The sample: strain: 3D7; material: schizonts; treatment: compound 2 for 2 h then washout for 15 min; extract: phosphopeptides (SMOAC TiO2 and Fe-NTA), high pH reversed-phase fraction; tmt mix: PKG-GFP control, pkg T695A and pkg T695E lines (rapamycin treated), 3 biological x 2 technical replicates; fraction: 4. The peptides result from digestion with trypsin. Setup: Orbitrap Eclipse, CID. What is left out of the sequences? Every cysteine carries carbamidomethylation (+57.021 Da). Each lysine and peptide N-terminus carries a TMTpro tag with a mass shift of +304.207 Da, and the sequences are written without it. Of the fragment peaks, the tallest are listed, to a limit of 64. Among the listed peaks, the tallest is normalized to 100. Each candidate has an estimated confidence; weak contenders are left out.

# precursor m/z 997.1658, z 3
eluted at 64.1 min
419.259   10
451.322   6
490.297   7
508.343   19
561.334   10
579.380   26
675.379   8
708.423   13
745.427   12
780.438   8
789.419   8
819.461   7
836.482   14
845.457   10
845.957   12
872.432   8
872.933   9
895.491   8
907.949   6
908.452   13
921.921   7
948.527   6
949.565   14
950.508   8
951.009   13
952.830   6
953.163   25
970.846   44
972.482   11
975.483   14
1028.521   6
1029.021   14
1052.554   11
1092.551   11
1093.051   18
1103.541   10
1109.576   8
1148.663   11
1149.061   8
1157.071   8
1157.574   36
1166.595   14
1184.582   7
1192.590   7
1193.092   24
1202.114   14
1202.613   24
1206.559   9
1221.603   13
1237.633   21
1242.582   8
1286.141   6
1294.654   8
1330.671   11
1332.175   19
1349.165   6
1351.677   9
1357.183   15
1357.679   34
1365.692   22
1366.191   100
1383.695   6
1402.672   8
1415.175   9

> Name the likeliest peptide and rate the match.
NAANNGEQVMS(+79.97)RGQAQLQEAGK - 0.99

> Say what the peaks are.
  579.380 y3
  1202.613 b9
  508.343 y2
  1093.051 b18-H3PO4++ M+1
  949.565 y6
  836.482 y5
  1029.021 b17-H3PO4++ M+1
  975.483 b7
  708.423 y4
  745.427 y11++
  845.957 y13-H3PO4++ M+1
  1092.551 b18-H3PO4++
  1148.663 y8
  845.457 y13-H3PO4++
  419.259 b1
  1103.541 b8
  561.334 b3
  872.933 b14-H3PO4++ M+1
  789.419 b5
  1402.672 b11-H3PO4
  1157.071 b19-H3PO4++
  1149.061 y18-H2O++
  675.379 b4
  872.432 b14-H3PO4++
  490.297 b2
  819.461 y5-NH3
  1192.590 b20-H3PO4++
  907.949 b15-H3PO4++
  1028.521 b17-H3PO4++
  451.322 y1

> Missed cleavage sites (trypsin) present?
1 left uncut: after R12.

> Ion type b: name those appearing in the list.
b1, b2, b3, b4, b5, b7, b8 and b9.